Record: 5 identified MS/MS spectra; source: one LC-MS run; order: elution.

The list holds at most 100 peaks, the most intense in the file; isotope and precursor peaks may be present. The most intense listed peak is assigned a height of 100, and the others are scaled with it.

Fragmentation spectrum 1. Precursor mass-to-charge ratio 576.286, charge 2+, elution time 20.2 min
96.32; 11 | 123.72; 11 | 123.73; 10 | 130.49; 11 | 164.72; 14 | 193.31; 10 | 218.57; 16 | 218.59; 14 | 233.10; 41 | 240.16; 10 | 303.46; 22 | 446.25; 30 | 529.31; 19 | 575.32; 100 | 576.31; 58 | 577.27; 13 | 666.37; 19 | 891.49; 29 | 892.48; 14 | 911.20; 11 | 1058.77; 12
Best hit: C[+58.0055]VPQHPERK
Estimated confidence: strong
Could also be: none in contention
Protein match: Large ribosomal subunit protein eL33 (RpL35A, Q9VNB9)
Fragment annotation:
a2	233.10
y7++	446.25
y4	529.31
y5	666.37
y7	891.49

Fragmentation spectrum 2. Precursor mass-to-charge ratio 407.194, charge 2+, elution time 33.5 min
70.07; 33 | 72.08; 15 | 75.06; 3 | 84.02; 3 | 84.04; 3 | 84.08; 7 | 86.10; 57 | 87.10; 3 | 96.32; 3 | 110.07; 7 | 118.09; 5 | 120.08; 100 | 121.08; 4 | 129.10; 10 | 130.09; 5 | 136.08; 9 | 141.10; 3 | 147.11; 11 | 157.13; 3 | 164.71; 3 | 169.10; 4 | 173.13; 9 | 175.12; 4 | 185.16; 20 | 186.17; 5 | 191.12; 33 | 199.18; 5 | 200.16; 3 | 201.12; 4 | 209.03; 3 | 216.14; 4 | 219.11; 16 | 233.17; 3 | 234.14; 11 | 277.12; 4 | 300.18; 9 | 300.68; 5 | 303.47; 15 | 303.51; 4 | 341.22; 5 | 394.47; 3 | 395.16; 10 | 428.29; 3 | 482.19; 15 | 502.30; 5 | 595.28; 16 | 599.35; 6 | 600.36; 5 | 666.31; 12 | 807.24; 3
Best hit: FALSC[+58.0055]SK
Estimated confidence: strong
Could also be: none in contention
Protein match: Guanine deaminase (DhpD, Q9VMY9)
Fragment annotation:
Imm-K-NH3	84.08
Imm-L/I	86.10
Imm-L/I isotope	87.10
Imm-F	120.08
Imm-F isotope	121.08
y1-H2O	129.10
y1-NH3	130.09
y1	147.11
int LS-CO	173.13
a2	191.12
int LS	201.12
y2-H2O	216.14
b2	219.11
y2	234.14
y3	395.16
y4	482.19
y5	595.28
y6	666.31

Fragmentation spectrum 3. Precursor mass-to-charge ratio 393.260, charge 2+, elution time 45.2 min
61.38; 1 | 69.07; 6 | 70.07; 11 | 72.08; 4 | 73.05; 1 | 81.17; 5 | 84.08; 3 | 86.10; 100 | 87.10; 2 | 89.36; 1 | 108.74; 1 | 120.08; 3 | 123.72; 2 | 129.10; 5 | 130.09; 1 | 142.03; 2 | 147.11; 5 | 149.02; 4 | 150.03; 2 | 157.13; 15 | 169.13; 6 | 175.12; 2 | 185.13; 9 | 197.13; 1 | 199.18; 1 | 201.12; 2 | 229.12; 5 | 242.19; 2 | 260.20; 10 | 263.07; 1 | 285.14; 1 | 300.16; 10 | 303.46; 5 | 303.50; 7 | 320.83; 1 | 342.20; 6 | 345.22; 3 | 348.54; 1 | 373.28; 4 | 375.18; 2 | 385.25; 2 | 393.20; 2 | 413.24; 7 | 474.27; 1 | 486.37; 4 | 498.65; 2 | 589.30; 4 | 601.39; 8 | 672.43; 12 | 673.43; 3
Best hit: IADILLK
Estimated confidence: very strong
Could also be: none in contention
Fragment annotation:
Imm-K-NH3	84.08
Imm-L/I	86.10
Imm-L/I isotope	87.10
y1-H2O	129.10
y1-NH3	130.09
y1	147.11
a2	157.13
b2	185.13
int DI-CO	201.12
int DI	229.12
y2-H2O	242.19
y2	260.20
b3	300.16
int DIL	342.20
y3	373.28
a4	385.25
b4	413.24
y4	486.37
y5	601.39
y6	672.43
y6 isotope	673.43

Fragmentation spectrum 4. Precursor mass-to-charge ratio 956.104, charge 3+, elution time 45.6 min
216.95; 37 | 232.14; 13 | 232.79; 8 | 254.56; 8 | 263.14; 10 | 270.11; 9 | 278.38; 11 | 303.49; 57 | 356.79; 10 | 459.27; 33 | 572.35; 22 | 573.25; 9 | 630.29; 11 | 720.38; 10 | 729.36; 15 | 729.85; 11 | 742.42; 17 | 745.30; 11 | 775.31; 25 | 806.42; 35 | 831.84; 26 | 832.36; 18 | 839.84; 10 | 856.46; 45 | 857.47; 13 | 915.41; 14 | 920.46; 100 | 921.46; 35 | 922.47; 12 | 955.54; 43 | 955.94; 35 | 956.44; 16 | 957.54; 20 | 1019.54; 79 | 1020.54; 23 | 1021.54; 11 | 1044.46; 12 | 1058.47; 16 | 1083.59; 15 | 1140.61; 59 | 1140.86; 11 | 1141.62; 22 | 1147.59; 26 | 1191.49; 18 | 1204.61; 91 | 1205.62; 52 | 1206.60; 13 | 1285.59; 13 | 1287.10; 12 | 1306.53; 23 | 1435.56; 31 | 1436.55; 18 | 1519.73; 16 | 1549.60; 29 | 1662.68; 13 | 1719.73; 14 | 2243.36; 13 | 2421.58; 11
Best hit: ITNDAREDEM(ox)DENLGQVNSM(ox)LGNLR
Estimated confidence: very strong
Could also be: none in contention
Protein match: Synaptosomal-associated protein (Snap24, Q9VH76)
Fragment annotation:
y4	459.27
y5	572.35
y7-CH4SO	742.42
b13++	775.31
y7	806.42
b14++	831.84
y8-CH4SO	856.46
y8-CH4SO isotope	857.47
b8	915.41
y8	920.46
y8 isotope	921.46
y8 2nd isotope	922.47
y9-CH4SO	955.54
y9	1019.54
y9 isotope	1020.54
y9 2nd isotope	1021.54
b9	1044.46
y10-CH4SO	1083.59
y11-CH4SO	1140.61
y11-CH4SO isotope	1141.62
y10	1147.59
b10	1191.49
y11	1204.61
y11 isotope	1205.62
b11	1306.53
b12	1435.56
b13	1549.60
b14	1662.68
b15	1719.73

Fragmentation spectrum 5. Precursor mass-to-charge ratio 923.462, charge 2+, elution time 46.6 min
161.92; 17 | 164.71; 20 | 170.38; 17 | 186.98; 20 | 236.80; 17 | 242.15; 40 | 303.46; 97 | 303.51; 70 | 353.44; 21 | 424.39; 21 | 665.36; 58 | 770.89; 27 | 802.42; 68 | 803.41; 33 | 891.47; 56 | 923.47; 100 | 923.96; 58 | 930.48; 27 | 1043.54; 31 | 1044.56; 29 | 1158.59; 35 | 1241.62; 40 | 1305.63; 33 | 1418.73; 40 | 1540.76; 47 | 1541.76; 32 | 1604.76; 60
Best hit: LQGELM(ox)DLQHGSNFLK
Estimated confidence: strong
Could also be: none in contention
Fragment annotation:
b2	242.15
y6	665.36
y7	802.42
precursor-CH4SO++	891.47
precursor++	923.47
precursor++ isotope	923.96
y8	930.48
y10	1158.59
y11-CH4SO	1241.62
y11	1305.63
y12	1418.73
y14	1604.76

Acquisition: Source organism: Drosophila melanogaster. The digestion used trypsin. Fragmentation: HCD; instrument: Q Exactive HF.